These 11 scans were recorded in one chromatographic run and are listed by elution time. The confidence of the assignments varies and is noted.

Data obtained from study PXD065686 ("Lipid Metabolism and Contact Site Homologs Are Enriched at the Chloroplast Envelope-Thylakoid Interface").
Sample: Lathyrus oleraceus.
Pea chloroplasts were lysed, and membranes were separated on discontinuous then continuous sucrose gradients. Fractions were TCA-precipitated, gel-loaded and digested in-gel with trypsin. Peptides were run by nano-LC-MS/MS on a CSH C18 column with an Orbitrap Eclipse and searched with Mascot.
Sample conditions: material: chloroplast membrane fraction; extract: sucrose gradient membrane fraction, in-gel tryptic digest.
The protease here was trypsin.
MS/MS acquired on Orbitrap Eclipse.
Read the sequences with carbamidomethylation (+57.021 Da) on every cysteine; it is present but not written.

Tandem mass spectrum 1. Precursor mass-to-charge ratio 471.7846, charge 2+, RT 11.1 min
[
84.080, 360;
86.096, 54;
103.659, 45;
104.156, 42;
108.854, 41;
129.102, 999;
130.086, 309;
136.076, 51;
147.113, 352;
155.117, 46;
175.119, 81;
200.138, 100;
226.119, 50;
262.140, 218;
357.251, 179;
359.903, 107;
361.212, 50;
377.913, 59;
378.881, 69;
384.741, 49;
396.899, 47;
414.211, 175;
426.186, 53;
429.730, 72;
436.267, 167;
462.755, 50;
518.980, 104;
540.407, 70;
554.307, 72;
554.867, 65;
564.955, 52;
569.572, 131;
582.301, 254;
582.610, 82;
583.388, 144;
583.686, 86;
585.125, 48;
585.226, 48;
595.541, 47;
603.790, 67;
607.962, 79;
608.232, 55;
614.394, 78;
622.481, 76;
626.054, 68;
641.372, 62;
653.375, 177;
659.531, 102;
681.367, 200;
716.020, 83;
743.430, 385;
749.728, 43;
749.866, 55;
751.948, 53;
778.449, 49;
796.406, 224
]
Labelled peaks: 147.113 = y1; 357.251 = y3; 614.394 = y5; 743.430 = y6; 436.267 = y7(2+); 200.138 = b2; 129.102 = y1-H2O; 130.086 = y1-NH3; 778.449 = b7-H2O; 84.080 = K-NH3 immonium; 86.096 = L/I immonium
Call: AKEKEPLK
Probability correct: 80%
Other candidates: nothing close

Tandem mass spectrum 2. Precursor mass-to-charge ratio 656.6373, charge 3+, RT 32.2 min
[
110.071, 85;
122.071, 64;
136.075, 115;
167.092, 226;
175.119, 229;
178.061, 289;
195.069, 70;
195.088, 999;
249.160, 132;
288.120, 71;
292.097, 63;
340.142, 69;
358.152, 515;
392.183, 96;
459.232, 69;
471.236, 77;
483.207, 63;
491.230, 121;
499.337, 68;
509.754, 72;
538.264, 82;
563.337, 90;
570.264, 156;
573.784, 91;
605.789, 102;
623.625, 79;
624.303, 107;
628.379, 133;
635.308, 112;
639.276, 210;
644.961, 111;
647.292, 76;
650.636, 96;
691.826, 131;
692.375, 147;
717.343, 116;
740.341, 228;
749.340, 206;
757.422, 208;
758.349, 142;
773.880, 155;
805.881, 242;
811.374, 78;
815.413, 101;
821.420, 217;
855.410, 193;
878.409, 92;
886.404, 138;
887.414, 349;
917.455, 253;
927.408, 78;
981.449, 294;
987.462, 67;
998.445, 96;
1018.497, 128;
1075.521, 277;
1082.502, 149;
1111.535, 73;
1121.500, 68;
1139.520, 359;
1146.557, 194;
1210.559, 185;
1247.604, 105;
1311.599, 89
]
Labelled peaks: none
Call: unassigned

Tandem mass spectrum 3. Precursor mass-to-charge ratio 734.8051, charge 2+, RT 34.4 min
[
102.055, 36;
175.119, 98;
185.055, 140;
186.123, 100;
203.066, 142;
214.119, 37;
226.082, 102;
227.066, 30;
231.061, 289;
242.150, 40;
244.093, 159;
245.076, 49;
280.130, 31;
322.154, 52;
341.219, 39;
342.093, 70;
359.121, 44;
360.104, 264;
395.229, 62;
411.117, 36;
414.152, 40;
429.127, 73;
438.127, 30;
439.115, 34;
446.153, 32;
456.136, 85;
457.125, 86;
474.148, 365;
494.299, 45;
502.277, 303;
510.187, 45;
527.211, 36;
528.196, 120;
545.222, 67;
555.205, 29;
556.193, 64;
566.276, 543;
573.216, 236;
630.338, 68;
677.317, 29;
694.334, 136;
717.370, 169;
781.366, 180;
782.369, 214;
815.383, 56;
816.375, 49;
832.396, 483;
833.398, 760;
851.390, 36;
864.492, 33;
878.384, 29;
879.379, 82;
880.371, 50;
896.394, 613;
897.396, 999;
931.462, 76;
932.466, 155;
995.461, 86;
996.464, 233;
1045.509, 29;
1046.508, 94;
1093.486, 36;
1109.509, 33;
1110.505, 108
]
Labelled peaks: none
Call: not identified
Several fragments fit a peptide of similar m/z: DDENVNSQPFM[Oxidation]R [z=2] - 175.119 = y1; 231.061 = b2; 322.154 = y2; 360.104 = b3; 474.148 = b4; 566.276 = y4; 573.216 = b5; 694.334 = y5; 781.366 = y6

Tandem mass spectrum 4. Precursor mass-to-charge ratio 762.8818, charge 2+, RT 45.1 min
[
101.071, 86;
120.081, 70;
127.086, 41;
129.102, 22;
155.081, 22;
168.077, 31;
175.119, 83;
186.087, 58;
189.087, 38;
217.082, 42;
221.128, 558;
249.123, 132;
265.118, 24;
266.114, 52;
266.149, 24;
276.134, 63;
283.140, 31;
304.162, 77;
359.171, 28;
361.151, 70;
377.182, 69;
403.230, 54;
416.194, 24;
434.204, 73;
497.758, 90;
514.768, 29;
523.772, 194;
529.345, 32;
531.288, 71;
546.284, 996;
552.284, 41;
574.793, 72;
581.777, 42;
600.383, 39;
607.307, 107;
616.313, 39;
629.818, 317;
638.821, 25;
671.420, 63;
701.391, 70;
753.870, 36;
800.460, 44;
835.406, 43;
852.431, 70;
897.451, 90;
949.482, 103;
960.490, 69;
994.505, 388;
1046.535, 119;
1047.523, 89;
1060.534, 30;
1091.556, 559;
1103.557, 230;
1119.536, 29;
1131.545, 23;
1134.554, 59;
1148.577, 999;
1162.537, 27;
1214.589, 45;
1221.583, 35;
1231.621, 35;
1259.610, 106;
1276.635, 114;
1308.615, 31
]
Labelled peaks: none
Call: no confident match

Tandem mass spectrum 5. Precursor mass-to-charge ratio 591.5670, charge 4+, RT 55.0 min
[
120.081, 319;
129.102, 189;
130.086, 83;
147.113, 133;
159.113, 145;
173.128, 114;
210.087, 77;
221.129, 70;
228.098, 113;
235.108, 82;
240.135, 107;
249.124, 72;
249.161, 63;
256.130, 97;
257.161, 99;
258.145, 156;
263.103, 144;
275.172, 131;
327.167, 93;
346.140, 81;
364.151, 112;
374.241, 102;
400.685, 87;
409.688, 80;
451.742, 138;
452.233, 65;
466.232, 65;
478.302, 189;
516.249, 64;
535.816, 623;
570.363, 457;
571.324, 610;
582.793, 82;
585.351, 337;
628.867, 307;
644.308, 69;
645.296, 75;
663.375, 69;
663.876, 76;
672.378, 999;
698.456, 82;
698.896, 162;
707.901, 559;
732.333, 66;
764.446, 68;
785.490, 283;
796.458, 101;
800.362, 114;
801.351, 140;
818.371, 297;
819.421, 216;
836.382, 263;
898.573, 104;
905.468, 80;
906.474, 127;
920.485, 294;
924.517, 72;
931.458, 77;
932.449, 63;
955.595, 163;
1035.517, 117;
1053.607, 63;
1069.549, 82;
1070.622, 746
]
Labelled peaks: none
Call: none found

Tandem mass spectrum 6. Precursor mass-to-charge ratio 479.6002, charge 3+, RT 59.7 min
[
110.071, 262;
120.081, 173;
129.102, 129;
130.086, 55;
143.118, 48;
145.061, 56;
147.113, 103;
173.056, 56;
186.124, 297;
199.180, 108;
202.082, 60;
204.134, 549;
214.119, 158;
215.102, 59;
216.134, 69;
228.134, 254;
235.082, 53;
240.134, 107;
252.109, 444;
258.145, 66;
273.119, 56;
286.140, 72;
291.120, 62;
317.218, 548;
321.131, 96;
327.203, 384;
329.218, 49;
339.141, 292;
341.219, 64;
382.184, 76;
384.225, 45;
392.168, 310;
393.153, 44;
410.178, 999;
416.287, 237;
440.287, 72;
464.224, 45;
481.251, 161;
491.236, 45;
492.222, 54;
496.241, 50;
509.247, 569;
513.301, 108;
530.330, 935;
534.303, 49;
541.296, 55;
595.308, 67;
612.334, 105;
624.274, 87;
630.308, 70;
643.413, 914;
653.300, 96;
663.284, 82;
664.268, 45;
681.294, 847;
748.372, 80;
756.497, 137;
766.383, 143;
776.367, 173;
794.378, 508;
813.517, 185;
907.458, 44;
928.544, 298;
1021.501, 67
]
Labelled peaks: none
Call: no reliable match

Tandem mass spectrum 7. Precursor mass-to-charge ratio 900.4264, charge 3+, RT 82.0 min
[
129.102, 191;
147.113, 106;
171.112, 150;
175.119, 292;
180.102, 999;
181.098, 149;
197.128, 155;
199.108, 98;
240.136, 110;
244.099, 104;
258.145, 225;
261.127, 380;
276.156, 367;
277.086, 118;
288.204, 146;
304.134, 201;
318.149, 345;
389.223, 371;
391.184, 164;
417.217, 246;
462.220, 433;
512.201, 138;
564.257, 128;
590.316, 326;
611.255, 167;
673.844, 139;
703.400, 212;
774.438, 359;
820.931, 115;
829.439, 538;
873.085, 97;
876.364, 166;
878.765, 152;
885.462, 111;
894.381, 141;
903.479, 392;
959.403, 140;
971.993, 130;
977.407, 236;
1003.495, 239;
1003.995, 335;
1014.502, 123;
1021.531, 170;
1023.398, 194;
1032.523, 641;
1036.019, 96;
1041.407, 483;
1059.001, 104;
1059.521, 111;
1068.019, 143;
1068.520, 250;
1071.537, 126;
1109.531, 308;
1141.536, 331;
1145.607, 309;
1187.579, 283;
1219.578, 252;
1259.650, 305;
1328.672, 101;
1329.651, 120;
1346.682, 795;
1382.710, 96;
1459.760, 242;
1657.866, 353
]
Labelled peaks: none
Call: unidentified

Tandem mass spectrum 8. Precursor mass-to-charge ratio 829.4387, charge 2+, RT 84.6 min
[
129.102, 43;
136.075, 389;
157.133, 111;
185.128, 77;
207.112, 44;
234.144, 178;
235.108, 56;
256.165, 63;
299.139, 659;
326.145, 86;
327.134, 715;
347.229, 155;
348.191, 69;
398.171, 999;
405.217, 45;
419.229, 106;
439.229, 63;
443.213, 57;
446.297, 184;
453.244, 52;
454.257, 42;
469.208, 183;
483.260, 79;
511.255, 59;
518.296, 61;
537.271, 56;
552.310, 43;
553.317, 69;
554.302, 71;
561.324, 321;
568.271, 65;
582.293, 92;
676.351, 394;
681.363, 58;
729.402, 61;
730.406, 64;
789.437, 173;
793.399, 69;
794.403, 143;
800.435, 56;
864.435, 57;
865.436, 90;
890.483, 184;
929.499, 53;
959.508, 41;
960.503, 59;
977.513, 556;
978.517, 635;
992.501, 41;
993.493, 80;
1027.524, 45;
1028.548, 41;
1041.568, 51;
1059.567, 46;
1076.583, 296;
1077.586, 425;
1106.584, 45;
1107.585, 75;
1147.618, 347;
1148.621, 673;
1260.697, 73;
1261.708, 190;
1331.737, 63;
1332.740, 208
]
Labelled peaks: none
Call: unknown

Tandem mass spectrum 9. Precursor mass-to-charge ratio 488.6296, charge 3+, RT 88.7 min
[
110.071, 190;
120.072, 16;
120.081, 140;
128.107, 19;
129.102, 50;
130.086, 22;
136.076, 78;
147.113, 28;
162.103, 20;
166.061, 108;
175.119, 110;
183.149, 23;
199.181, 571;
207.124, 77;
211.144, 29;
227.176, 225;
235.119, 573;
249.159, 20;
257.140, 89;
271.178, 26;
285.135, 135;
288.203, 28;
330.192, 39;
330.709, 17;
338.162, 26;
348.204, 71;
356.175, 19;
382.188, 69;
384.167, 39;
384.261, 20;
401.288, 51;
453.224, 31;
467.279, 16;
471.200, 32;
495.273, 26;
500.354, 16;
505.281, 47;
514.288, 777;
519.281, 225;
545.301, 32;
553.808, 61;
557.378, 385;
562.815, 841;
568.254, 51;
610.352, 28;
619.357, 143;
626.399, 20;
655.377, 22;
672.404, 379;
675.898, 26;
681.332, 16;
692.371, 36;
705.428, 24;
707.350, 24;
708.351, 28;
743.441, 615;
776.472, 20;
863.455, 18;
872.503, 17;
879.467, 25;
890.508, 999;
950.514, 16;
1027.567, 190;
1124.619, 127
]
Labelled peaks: none
Call: no confident match

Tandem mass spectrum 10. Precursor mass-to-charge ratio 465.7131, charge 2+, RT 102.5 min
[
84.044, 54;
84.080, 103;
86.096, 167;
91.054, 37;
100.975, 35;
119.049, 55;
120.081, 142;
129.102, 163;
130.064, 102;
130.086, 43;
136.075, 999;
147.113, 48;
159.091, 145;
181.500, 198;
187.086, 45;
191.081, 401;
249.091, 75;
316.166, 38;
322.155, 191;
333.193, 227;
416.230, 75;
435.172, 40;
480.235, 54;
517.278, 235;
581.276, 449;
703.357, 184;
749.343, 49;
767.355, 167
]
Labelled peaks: none
Call: unassigned

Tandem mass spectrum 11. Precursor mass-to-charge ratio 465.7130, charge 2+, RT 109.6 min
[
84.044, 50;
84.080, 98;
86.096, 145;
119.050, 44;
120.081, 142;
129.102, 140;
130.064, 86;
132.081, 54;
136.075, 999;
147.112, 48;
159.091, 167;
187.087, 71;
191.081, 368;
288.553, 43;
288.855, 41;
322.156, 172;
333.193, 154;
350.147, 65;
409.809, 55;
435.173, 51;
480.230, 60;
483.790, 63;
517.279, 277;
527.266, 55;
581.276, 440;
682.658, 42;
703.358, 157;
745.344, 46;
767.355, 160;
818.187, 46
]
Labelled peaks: none
Call: unassigned